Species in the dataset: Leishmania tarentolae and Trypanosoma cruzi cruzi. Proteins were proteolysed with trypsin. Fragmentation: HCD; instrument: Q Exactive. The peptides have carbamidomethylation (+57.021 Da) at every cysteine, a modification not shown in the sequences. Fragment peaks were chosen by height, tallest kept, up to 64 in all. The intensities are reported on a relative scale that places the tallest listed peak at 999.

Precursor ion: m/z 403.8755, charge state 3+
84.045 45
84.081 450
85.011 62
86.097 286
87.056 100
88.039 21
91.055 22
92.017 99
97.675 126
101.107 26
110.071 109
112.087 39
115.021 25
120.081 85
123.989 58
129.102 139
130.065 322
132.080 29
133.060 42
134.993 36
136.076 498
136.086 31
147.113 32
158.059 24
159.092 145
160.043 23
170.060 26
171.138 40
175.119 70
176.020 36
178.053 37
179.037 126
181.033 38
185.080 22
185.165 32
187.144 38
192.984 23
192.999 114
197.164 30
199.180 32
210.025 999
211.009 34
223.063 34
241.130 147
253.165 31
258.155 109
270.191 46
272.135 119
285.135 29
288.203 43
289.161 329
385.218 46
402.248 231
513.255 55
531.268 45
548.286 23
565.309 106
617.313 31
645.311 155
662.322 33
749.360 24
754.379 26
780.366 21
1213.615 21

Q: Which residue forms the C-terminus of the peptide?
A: Asparagine (N).

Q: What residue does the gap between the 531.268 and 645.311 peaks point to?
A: Between the peaks lies a gap of 114.043, matching asparagine (N), for which the residue mass is 114.043.

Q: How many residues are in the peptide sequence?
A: The peptide has 9 residues.

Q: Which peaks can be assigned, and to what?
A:
m/z 86.097: imm L/I
m/z 87.056: imm N
m/z 112.087: imm R-NH3
m/z 133.060: y1
m/z 136.076: imm Y
m/z 159.092: imm W
m/z 241.130: b2-NH3
m/z 258.155: b2
m/z 272.135: y2-NH3
m/z 289.161: y2
m/z 385.218: y3-NH3
m/z 402.248: y3
m/z 513.255: b4-H2O
m/z 531.268: b4
m/z 548.286: y4-NH3
m/z 565.309: y4
m/z 617.313: a5
m/z 645.311: b5
m/z 662.322: y5-NH3
m/z 749.360: y6-NH3

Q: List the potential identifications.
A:
#1 TRWSNYLRN, probability 99%

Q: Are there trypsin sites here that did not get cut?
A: Missed cleavage count: 2; located after R2 and R8.

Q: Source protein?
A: Ribosomal protein S6 (LtaPh_3404400, A0A640KX95, Leishmania tarentolae), residues 151 to 159.

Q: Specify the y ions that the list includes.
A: y1, y2, y3 and y4.